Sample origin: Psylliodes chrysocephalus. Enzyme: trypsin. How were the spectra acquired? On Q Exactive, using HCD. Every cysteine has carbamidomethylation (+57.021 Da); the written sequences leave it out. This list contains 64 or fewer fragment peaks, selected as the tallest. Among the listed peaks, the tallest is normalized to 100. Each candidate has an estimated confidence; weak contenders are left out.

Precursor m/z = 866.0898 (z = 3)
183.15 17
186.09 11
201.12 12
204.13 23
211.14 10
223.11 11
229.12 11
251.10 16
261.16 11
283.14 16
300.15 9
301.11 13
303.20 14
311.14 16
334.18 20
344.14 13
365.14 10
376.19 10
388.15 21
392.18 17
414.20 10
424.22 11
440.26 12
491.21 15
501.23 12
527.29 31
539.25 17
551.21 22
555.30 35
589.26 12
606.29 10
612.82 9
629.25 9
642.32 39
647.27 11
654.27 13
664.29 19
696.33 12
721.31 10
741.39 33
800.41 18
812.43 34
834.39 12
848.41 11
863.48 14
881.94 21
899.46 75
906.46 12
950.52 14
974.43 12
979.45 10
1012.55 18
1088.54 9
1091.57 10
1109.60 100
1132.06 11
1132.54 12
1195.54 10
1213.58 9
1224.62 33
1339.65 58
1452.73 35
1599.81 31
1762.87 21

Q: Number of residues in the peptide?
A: 24 residues in total.

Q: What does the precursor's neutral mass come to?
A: It is 2595.248 Da, since (m/z − 1.00728) × 3 gives that value.

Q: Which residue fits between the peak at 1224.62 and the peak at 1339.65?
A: They sit 115.03 apart, and that matches aspartate (D) (residue mass 115.03).

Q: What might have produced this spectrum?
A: AVYSNADIYFLDDPLSAVDSHVGK (confidence 0.99)

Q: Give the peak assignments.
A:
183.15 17 int PL-CO
186.09 11 int NA
201.12 12 int LS
204.13 23 y2
211.14 10 int PL
223.11 11 int YS-CO
229.12 11 int DI
251.10 16 int YS
261.16 11 int FL
283.14 16 int YF-CO
300.15 9 int ADI
301.11 13 int NAD
303.20 14 y3
311.14 16 int YF
334.18 20 b3
344.14 13 int LDD
365.14 10 int YSN
376.19 10 ?
388.15 21 int SNAD
392.18 17 int DIY
414.20 10 int NADI
424.22 11 int IYF
440.26 12 y4
491.21 15 int FLDD
501.23 12 ?
527.29 31 y5
539.25 17 int DIYF
551.21 22 ?
555.30 35 y11²⁺
589.26 12 b6-NH3
606.29 10 b6
612.82 9 y12²⁺
629.25 9 ?
642.32 39 y6
647.27 11 ?
654.27 13 ?
664.29 19 ?
696.33 12 ?
721.31 10 ?
741.39 33 y7
800.41 18 y15²⁺
812.43 34 y8
834.39 12 b8
848.41 11 ?
863.48 14 ?
881.94 21 y16²⁺
899.46 75 y9
906.46 12 ?
950.52 14 ?
974.43 12 ?
979.45 10 b9-H2O
1012.55 18 y10
1088.54 9 y20²⁺
1091.57 10 y11-H2O
1109.60 100 y11
1132.06 11 y21²⁺
1132.54 12 ?
1195.54 10 ?
1213.58 9 y22²⁺
1224.62 33 y12
1339.65 58 y13
1452.73 35 y14
1599.81 31 y15
1762.87 21 y16